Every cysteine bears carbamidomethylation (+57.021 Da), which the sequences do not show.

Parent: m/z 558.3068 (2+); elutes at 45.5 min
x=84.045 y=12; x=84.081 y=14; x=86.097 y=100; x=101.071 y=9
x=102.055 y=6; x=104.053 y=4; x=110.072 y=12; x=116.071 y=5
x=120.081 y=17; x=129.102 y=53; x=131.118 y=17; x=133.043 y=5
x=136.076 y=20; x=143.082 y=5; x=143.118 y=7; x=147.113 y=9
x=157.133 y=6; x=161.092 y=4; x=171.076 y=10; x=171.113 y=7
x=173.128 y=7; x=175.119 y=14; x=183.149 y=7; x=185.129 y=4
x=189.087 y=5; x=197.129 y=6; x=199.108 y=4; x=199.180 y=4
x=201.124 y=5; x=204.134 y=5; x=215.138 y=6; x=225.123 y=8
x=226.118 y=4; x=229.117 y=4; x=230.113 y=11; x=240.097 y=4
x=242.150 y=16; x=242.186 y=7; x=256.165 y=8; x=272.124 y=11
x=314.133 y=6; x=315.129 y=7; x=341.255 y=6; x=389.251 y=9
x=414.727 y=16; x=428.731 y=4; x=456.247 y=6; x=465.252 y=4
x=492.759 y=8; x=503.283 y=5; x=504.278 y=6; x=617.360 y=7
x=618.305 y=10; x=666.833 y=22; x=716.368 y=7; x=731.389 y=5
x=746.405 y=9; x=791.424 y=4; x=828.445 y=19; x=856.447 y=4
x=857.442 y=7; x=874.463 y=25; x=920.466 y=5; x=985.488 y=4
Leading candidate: LQQELDTLR [0.99]
Mods: none
Monoisotopic mass: 1114.5982 Da
Error: +0.7 ppm
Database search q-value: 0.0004
Protein: Coiled-coil protein (GL50803_0016332, A8BXG3)
Order not shown by the fragments: L1-Q2, T7-L8
What each peak is:
  86.097 imm L/I
  874.463 y7
  242.150 b2
  175.119 y1
  84.045 imm E-H2O
  101.071 imm Q
  746.405 y6
  389.251 y3
  225.123 b2-NH3
  492.759 y8-H2O(2+)
  617.360 y5
  857.442 y7-NH3
  504.278 y4
  102.055 imm E
  428.731 y7-H2O(2+)
  856.447 y7-H2O
  985.488 y8-NH3

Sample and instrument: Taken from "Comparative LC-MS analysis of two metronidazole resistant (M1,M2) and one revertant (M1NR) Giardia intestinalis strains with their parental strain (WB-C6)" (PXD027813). The biological source of the sample is Giardia lamblia ATCC 50803. Recorded for this sample: material: trophozoite cells; medium: TYI-S-33; strain: WB-C6; genotype: parental, metronidazole sensitive. Digestion of the proteins employed trypsin. Mass spectrometer: Q Exactive Plus. Fragmentation method: HCD.